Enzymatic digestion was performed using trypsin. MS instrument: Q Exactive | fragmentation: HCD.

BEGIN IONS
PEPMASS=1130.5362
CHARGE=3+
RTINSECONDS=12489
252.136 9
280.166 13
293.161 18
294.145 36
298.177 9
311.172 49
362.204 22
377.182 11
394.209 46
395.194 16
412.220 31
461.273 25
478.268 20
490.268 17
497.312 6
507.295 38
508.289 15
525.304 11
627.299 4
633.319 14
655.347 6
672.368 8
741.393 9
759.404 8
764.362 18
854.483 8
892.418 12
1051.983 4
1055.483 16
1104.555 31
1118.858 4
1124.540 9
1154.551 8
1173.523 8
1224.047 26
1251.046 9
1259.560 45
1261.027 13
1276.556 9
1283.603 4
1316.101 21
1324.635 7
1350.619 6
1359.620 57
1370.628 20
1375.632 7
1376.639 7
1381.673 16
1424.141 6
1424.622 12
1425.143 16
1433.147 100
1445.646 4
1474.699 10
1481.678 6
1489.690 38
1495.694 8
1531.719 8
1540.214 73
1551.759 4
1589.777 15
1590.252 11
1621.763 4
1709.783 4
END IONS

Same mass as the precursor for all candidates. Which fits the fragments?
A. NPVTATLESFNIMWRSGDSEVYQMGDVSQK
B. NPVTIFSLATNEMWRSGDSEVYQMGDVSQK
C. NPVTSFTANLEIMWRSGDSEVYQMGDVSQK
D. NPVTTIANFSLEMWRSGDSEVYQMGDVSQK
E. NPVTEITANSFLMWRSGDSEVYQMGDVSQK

B, peptide NPVTIFSLATNEMWRSGDSEVYQMGDVSQK. b and y ions matched in the spectrum: 14 for A, 22 for B, 14 for C, 14 for D and 15 for E.

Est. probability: 99%
Ion assignments:
- 362.204: y3
- 461.273: y4
- 633.319: y6
- 764.362: y7
- 892.418: y8
- 1055.483: y9
- 1154.551: y10
- 1283.603: y11
- 1370.628: y12
- 1173.523: y20²⁺
- 1224.047: y21²⁺
- 1259.560: y22²⁺
- 1316.101: y23²⁺
- 1359.620: y24²⁺
- 1433.147: y25²⁺
- 1489.690: y26²⁺
- 1540.214: y27²⁺
- 311.172: b3
- 412.220: b4
- 525.304: b5
- 672.368: b6
- 759.404: b7
- 1251.046: y22-NH3²⁺
- 1350.619: y24-H2O²⁺
- 1424.141: y25-H2O²⁺
- 1424.622: y25-NH3²⁺
- 293.161: b3-H2O
- 294.145: b3-NH3
- 394.209: b4-H2O
- 395.194: b4-NH3
- 507.295: b5-H2O
- 655.347: b6-NH3
- 741.393: b7-H2O
- 854.483: b8-H2O
- 497.312: a5
- 1124.540: precursor-H2O³⁺
- 280.166: int PVT-H2O
- 298.177: int PVT